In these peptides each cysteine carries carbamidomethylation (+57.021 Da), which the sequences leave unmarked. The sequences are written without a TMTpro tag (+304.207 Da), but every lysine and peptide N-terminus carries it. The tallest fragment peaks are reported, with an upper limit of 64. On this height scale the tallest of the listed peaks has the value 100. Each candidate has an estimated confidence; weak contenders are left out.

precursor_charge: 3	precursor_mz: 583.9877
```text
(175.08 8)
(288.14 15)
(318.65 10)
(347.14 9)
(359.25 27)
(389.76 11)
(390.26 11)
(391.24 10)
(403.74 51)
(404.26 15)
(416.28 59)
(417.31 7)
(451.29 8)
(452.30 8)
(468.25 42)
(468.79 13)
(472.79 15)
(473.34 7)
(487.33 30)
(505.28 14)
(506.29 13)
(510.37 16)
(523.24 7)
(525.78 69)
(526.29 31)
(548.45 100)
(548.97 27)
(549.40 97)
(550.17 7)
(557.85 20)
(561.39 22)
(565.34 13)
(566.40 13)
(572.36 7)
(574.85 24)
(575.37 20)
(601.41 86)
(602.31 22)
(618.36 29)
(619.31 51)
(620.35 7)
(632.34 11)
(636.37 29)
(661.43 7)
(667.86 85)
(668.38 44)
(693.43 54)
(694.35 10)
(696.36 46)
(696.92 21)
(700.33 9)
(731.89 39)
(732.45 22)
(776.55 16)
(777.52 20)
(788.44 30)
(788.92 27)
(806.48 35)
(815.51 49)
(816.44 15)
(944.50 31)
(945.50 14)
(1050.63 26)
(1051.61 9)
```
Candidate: M(+15.99)LAGLEDVNAGAIR - 0.99
PTMs: oxidation on M1; Elemental formula: C68[13C]7H129N19[15N]2O24S; Error: -0.2 ppm; Cleavages seen: 13 of 13; Source protein: Glycerol-3-phosphate ABC transporter, ATP-binding protein UgpC (KY5_3725, A0A291QBA0); Protein positions: 50-63; Neutral mass: 1748.941 Da; Stretches of unproven order: none
Matched peaks: 175.08 y1 | 288.14 y2 | 359.25 y3 | 416.28 y4 | 417.31 y4 M+1 | 452.30 b1 | 472.79 y9++ | 487.33 y5 | 525.78 b7++ | 548.97 y11-H2O++ | 557.85 y11++ | 565.34 b2 | 575.37 b8++ | 601.41 y6 | 602.31 y6 M+1 | 618.36 b3-H2O | 632.34 b9++ | 636.37 b3 | 667.86 b10++ | 693.43 b4 | 694.35 b4 M+1 | 696.36 b11++ | 700.33 y7 | 731.89 b12++ | 788.92 b13++ | 806.48 b5 | 815.51 y8 | 816.44 y8 M+1 | 944.50 y9 | 945.50 y9 M+1 | 1050.63 b7 | 1051.61 b7 M+1

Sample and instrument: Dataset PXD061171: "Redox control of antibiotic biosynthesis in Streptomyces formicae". The biological source of the sample is Streptomyces formicae. Sample details: material: whole-cell biomass; medium: SFM agar; time: 5 days growth. Protease: trypsin. Which instrument and fragmentation? Orbitrap Eclipse and CID. Low-resolution MS/MS; allow 0.5 m/z on fragment masses.